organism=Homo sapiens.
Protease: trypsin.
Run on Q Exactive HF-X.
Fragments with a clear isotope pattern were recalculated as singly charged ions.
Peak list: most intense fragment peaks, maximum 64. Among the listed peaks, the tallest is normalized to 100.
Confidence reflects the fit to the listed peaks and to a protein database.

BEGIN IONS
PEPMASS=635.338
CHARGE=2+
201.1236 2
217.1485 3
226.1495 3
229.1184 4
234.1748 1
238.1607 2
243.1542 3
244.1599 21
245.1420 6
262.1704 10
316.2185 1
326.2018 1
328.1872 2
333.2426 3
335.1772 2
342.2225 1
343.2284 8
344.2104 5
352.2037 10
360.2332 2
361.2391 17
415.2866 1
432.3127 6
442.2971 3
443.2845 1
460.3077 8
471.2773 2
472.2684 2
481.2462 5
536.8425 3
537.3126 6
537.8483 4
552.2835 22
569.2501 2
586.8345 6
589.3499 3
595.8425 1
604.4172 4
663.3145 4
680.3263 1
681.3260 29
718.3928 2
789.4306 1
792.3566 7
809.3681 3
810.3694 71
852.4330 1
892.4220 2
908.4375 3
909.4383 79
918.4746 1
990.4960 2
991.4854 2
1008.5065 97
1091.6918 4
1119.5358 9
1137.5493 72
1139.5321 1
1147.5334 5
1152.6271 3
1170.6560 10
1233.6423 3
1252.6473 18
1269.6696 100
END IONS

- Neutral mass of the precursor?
  1268.661 Da. Working: subtract the proton mass 1.00728 from the m/z, then multiply by 2.

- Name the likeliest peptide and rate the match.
  K(+4)EVVEEAENGR(+6)
Est. probability: 99%
Competing matches: none

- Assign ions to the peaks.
  m/z 201.12: internal EV-CO
m/z 229.12: internal EV
m/z 234.17: a2
m/z 238.16: y2
m/z 244.16: b2-H2O
m/z 245.14: b2-NH3
m/z 262.17: b2
m/z 328.19: internal EVV
m/z 333.24: a3
m/z 335.18: y3-NH3
m/z 343.23: b3-H2O
m/z 344.21: b3-NH3
m/z 352.20: y3
m/z 361.24: b3
m/z 432.31: a4
m/z 442.30: b4-H2O
m/z 443.28: b4-NH3
m/z 460.31: b4
m/z 481.25: y4
m/z 552.28: y5
m/z 589.35: b5
m/z 663.31: y6-H2O
m/z 681.33: y6
m/z 718.39: b6
m/z 789.43: b7
m/z 792.36: y7-H2O
m/z 810.37: y7
m/z 909.44: y8
m/z 918.47: b8
m/z 990.50: y9-H2O
m/z 991.49: y9-NH3
m/z 1008.51: y9
m/z 1119.54: y10-H2O
m/z 1137.55: y10
m/z 1269.67: precursor